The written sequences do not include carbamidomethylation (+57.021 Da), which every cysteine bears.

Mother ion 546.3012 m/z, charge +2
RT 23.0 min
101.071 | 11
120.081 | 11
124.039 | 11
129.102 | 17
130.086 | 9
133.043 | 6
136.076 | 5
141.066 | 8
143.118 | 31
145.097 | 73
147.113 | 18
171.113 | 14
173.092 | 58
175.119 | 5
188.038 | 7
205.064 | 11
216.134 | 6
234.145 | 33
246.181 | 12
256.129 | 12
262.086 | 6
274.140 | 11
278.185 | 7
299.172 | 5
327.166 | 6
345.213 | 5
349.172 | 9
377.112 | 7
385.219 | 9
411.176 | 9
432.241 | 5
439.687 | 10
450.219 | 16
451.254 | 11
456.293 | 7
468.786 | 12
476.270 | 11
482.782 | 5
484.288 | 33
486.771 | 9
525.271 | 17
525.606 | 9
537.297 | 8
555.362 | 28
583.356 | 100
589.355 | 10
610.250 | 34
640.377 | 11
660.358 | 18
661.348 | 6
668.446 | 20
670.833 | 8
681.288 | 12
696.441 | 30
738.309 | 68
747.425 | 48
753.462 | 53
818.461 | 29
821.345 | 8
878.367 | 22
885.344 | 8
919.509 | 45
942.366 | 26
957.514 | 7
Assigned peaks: [(147.113, "y1"), (246.181, "y2"), (476.270, "y4"), (589.355, "y5"), (747.425, "y7"), (818.461, "y8"), (919.509, "y9"), (173.092, "b2"), (274.140, "b3"), (129.102, "y1-18"), (130.086, "y1-17"), (451.254, "y9-18^2+"), (486.771, "y10-18^2+"), (256.129, "b3-18"), (327.166, "b4-18"), (145.097, "a2"), (537.297, "precursor-18^2+")]
Interpretation: TATASALTEVK, 99%
Modifications: none | Elemental formula: C46H82N12O18 | Mass error: +0.8 ppm | Share of listed intensity explained: 33% | Residues whose order the peaks leave open: T1-A2, S5-A6, T8-E9

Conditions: Peptides were produced with trypsin as the protease. Instrument: Orbitrap Exploris 480 (fragmentation by HCD).